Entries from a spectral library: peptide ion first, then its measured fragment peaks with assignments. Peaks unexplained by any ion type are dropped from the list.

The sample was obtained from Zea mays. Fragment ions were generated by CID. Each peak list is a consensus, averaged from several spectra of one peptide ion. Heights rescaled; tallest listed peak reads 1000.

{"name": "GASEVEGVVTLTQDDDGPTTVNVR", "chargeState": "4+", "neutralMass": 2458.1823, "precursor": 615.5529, "peak_list": {"230.109": [737, "int(TQ)"], "327.129": [459, "b(4)-H2O"], "345.137": [537, "b(4)"], "371.197": [344, "y(3)-NH3"], "388.222": [1000, "y(3)"], "393.723": [732, "y(7)^2+"], "416.208": [320, "a(5)"], "422.234": [440, "y(8)^2+"], "444.197": [512, "b(5)"], "487.292": [665, "y(4)"], "588.340": [677, "y(5)"], "630.267": [459, "b(7)"], "689.385": [460, "y(6)"], "700.326": [564, "y(13)-H2O^2+"], "709.330": [307, "y(13)^2+"], "709.825": [442, "y(13)^2+ isotope"], "786.438": [311, "y(7)"], "816.386": [402, "y(15)^2+"]}}
Assignment confidence: 99%

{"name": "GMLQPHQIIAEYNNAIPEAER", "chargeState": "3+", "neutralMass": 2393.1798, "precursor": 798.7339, "peak_list": {"301.145": [41, "y(5)^2+"], "375.192": [31, "y(3)"], "504.234": [30, "y(4)"], "589.336": [26, "int(PHQII)"], "601.285": [1000, "y(5)"], "609.810": [68, "b(11)^2+"], "691.339": [52, "b(12)^2+"], "714.368": [288, "y(6)"], "748.361": [61, "b(13)^2+"], "785.404": [177, "y(7)"], "792.374": [30, "b(7)"], "793.048": [87, "precursor-NH3^3+"], "796.870": [34, "b(14)-NH3^2+"], "805.382": [91, "b(14)^2+"], "832.389": [79, "b(15)-NH3^2+"], "840.901": [226, "b(15)^2+"], "888.930": [63, "b(16)-NH3^2+"], "897.442": [118, "b(16)^2+"], "899.447": [128, "y(8)"], "905.453": [56, "b(8)"], "982.982": [35, "y(17)^2+"], "996.463": [25, "y(9)-NH3"], "1013.489": [88, "y(9)"], "1018.537": [62, "b(9)"], "1089.574": [46, "b(10)"], "1218.616": [55, "b(11)"]}}
Assignment confidence: 99%

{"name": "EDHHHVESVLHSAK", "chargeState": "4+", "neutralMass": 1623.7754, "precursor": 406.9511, "peak_list": {"225.095": [173, "int(HS)"], "275.119": [176, "int(HH)"], "305.176": [580, "y(3)"], "319.621": [194, "b(5)-H2O^2+"], "338.177": [149, "int(LHS)"], "364.118": [358, "b(3)-H2O"], "424.223": [303, "y(4)-H2O"], "433.672": [445, "b(7)-H2O^2+"], "442.233": [792, "y(4)"], "477.190": [594, "b(8)-H2O^2+"], "501.176": [747, "b(4)-H2O"], "519.184": [264, "b(4)"], "526.724": [199, "b(9)-H2O^2+"], "555.314": [461, "y(5)"], "583.265": [167, "b(10)-H2O^2+"], "638.234": [1000, "b(5)-H2O"], "654.382": [203, "y(6)"], "656.245": [355, "b(5)"], "737.300": [319, "b(6)-H2O"], "741.416": [367, "y(7)"], "866.339": [270, "b(7)-H2O"], "870.457": [229, "y(8)"], "953.375": [258, "b(8)-H2O"]}}
Assignment confidence: 99%

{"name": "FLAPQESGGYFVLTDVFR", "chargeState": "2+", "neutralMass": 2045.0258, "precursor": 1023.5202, "peak_list": {"261.155": [52, "b(2)"], "322.184": [32, "y(2)"], "332.191": [72, "b(3)"], "355.154": [44, "int(PQE)"], "421.252": [38, "y(3)"], "426.192": [28, "int(APQE)"], "442.183": [23, "int(PQES)"], "536.275": [27, "y(4)"], "557.302": [53, "b(5)"], "637.323": [157, "y(5)"], "686.341": [87, "b(6)"], "750.406": [159, "y(6)"], "755.364": [24, "b(7)-H2O"], "773.368": [81, "b(7)"], "809.380": [26, "y(14)^2+"], "830.393": [41, "b(8)"], "848.903": [31, "y(15)-H2O^2+"], "849.405": [56, "y(15)-NH3^2+"], "849.471": [103, "y(7)"], "857.915": [1000, "y(15)^2+"], "887.414": [23, "b(9)"], "893.435": [298, "y(16)^2+"], "996.540": [94, "y(8)"], "1014.498": [24, "precursor-H2O^2+"], "1015.005": [75, "precursor-NH3^2+"], "1050.484": [60, "b(10)"], "1159.606": [24, "y(9)"], "1216.625": [24, "y(10)"], "1273.643": [53, "y(11)"], "1360.678": [49, "y(12)"]}}
Assignment confidence: 99%